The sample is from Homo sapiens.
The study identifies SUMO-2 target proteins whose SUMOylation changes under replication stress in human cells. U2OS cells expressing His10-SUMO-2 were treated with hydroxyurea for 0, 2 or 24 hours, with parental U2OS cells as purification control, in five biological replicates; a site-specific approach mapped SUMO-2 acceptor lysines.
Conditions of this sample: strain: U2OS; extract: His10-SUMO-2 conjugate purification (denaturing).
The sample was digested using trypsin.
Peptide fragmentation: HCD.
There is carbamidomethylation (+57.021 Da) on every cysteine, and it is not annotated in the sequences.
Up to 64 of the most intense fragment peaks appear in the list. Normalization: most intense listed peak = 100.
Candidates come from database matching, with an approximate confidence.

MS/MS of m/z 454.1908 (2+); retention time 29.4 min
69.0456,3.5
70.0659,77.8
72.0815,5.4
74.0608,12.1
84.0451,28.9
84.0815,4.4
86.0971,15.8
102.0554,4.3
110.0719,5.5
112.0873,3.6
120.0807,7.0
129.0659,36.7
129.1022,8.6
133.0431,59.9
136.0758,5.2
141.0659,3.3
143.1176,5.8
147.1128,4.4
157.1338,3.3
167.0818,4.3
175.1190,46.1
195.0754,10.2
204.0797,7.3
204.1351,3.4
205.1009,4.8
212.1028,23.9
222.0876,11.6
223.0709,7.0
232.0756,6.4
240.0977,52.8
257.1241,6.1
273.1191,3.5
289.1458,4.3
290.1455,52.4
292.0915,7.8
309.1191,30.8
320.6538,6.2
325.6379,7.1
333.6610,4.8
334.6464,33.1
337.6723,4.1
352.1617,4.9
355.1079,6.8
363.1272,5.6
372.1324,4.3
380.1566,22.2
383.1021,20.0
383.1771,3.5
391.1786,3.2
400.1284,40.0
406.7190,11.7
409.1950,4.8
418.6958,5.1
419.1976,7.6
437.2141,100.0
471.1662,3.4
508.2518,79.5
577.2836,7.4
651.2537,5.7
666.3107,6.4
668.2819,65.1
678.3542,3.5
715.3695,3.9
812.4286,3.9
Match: [Gln->pyro-Glu]-QQCAFDR, 99%
Mods: cyclisation to pyroglutamate on the N-terminus; Precursor mass error: +1.8 ppm; Matched intensity: 64%; Cleavages seen: 5 of 6; Order taken from the database: Q1-Q2
Fragment matches: 84.05 -> a1, 112.09 -> Imm-R-NH3, 120.08 -> Imm-F, 133.04 -> Imm-C(cam), 175.12 -> y1, 204.08 -> internal CA-CO, 212.10 -> a2, 222.09 -> b2-H2O, 223.07 -> b2-NH3, 232.08 -> internal CA, 240.10 -> b2, 273.12 -> y2-NH3, 290.15 -> y2, 325.64 -> y5-H2O²⁺, 334.65 -> y5²⁺, 372.13 -> a3, 383.10 -> b3-NH3, 400.13 -> b3, 437.21 -> y3, 471.17 -> b4, 508.25 -> y4, 651.25 -> y5-NH3, 668.28 -> y5